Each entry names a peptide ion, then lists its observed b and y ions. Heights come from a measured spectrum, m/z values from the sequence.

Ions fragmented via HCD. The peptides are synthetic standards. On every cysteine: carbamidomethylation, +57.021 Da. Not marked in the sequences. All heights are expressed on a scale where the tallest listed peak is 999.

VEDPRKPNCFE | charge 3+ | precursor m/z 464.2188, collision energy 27
148.060(32) <y1>
229.118(91) <b2>
295.129(14) <y2>
344.145(155) <b3>
363.201(2) <b6^2>
455.159(5) <y3>
468.749(2) <b8^2>
475.729(1) <y7^2>
524.256(999) <y8^2>
548.764(4) <b9^2>
569.202(2) <y4>
581.769(59) <y9^2>
622.298(10) <b10^2>
646.290(227) <y10^2>
666.255(9) <y5>
794.350(7) <y6>
950.451(1) <y7>
1047.504(1) <y8>

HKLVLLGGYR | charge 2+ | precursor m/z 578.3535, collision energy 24
175.119(70) <y1>
266.161(497) <b2>
379.245(95) <b3>
452.225(98) <y4>
478.314(154) <b4>
509.824(322) <y9^2>
678.393(178) <y6>
704.482(83) <b6>
777.462(260) <y7>
890.546(999) <y8>
1018.641(72) <y9>

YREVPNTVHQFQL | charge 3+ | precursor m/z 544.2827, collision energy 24
132.102(373) <y1>
260.160(36) <y2>
274.645(17) <b4^2>
323.171(74) <b5^2>
380.193(49) <b6^2>
430.717(87) <b7^2>
449.214(46) <b3>
480.251(24) <b8^2>
548.283(376) <b4>
548.780(68) <b9^2>
612.810(389) <b10^2>
672.346(113) <y5>
686.344(766) <b11^2>
750.373(999) <b12^2>
759.378(82) <b6>
771.415(21) <y6>
860.426(29) <b7>
959.495(37) <b8>
986.505(10) <y8>
1096.553(23) <b9>

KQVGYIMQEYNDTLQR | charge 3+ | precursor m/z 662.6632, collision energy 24
175.119(217) <y1>
257.161(35) <b2>
303.178(188) <y2>
345.203(22) <b6^2>
356.229(141) <b3>
373.693(53) <y6^2>
410.723(67) <b7^2>
413.251(42) <b4>
416.262(153) <y3>
455.225(150) <y7^2>
474.752(96) <b8^2>
517.309(295) <y4>
519.746(29) <y8^2>
539.273(210) <b9^2>
576.314(381) <b5>
583.775(118) <y9^2>
620.805(35) <b10^2>
632.336(418) <y5>
649.296(140) <y10^2>
677.827(26) <b11^2>
689.398(999) <b6>
705.838(17) <y11^2>
735.340(34) <b12^2>
746.379(953) <y6>
785.864(36) <b13^2>
820.439(495) <b7>
842.406(19) <b14^2>
909.442(718) <y7>
929.444(24) <y15^2>
948.497(214) <b8>
1038.485(486) <y8>
1077.540(329) <b9>
1166.544(208) <y9>
1240.603(42) <b10>
1297.584(25) <y10>

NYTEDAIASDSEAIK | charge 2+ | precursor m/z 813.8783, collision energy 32
147.113(93) <y1>
260.197(65) <y2>
278.114(476) <b2>
331.234(114) <y3>
379.161(140) <b3>
460.277(49) <y4>
508.204(14) <b4>
547.309(230) <y5>
623.231(48) <b5>
662.336(98) <y6>
694.268(120) <b6>
749.368(400) <y7>
807.352(33) <b7>
820.405(999) <y8>
878.389(13) <b8>
933.489(422) <y9>
1004.526(261) <y10>
1119.553(335) <y11>
1248.595(268) <y12>
1349.643(412) <y13>

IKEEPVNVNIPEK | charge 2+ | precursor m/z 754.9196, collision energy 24
147.113(100) <y1>
242.186(446) <b2>
276.155(39) <y2>
371.229(220) <b3>
373.208(933) <y3>
486.292(51) <y4>
500.271(441) <b4>
505.287(30) <y9^2>
512.277(13) <b9^2>
568.819(14) <b10^2>
597.324(14) <b5>
600.335(99) <y5>
617.346(16) <b11^2>
634.330(13) <y11^2>
681.867(16) <b12^2>
696.393(35) <b6>
698.378(525) <y12^2>
699.404(78) <y6>
810.436(34) <b7>
813.446(98) <y7>
909.504(62) <b8>
912.515(44) <y8>
1009.568(999) <y9>
1023.547(91) <b9>
1136.631(548) <b10>
1138.610(308) <y10>
1267.653(795) <y11>
1362.726(52) <b12>

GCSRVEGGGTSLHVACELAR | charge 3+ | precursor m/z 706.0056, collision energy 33
175.119(209) <y1>
218.059(40) <b2>
359.240(36) <y3>
478.243(426) <y8^2>
524.727(87) <b11^2>
534.785(67) <y9^2>
578.301(49) <y10^2>
648.313(198) <y5>
649.799(596) <b13^2>
689.304(95) <b6>
699.333(167) <b14^2>
719.350(999) <y6>
734.852(82) <b15^2>
778.878(50) <y15^2>
818.419(763) <y7>
860.368(52) <b9>
879.388(72) <b17^2>
955.478(258) <y8>
961.416(61) <b10>
1048.448(211) <b11>
1161.532(435) <b12>